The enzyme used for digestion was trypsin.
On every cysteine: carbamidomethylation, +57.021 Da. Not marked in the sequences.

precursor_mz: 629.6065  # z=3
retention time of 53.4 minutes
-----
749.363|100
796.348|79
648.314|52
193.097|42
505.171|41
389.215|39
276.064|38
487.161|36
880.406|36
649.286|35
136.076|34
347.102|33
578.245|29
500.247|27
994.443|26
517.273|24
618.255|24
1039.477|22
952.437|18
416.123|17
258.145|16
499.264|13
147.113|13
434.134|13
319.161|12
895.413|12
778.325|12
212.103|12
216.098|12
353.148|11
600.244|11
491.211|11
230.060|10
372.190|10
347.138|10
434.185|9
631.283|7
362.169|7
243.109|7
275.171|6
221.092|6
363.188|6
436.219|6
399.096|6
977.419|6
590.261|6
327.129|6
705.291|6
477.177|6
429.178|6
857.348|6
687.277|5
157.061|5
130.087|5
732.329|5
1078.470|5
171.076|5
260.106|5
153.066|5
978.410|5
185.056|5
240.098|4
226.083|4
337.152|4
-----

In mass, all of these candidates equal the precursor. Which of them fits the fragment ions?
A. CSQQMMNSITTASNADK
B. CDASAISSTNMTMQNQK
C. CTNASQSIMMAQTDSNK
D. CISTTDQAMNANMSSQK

B - CDASAISSTNMTMQNQK.

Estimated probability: 99%
Labelled peaks:
- y1-NH3, 130.087
- y1, 147.113
- TN internal, 216.098
- QN internal, 243.109
- y2-NH3, 258.145
- MQ internal, 260.106
- y2, 275.171
- b2, 276.064
- b3, 347.102
- TNM internal, 347.138
- y3-NH3, 372.190
- y3, 389.215
- b4-H2O, 416.123
- b4, 434.134
- a5, 477.177
- b5-H2O, 487.161
- y4-H2O, 499.264
- y4-NH3, 500.247
- b5, 505.171
- y4, 517.273
- a6, 590.261
- b6-H2O, 600.244
- b6, 618.255
- y5-NH3, 631.283
- y5, 648.314
- b7-H2O, 687.277
- b7, 705.291
- y6-NH3, 732.329
- y6, 749.363
- y7, 880.406
- y8-NH3, 977.419
- y8, 994.443
- y9-NH3, 1078.470
Looks chimeric with: GYSGVFASGDGDK/2 at m/z 630.28, with b2 221.092, y3 319.161, y4 434.185, y5 491.211, y6 578.245, y8 796.348, y9 895.413, y10 952.437